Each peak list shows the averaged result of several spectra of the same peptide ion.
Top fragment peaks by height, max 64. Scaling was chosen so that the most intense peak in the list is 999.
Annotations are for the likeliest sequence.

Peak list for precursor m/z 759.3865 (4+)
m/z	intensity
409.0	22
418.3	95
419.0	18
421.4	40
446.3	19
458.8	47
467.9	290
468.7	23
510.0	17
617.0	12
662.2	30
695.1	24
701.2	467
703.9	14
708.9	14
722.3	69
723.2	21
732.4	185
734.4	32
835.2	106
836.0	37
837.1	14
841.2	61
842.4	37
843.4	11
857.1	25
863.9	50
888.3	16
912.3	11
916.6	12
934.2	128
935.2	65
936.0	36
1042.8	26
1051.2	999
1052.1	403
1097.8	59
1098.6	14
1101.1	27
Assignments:
b10^2	418.3
b11^2	467.9
y20^3 or b15-H2O^2	701.2
b9	722.3
b9 iso1	723.2
b23^3	732.4
b10	835.2
y8	841.2
y17^2	857.1
b11	934.2
b11 iso1	935.2
y20^2	1051.2
Top hit: HGGGSGGPDLVPYQPQHGPGLNAPQGLASLR (confidence 90%)
Molecular formula: C132H204N42O41
Calculated monoisotopic mass: 3033.5169 Da
Bond coverage: 5 of 30
From protein: Protein bassoon (Bsn, O88778)
Location: 2108-2138
Species: Rattus norvegicus
Residues the ladder does not order: H1-D9, P12-Q14, P15-A23, P24-R31

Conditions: organism=Rattus norvegicus. Fragmentation | CID. Low-resolution MS/MS; allow 0.5 m/z on fragment masses.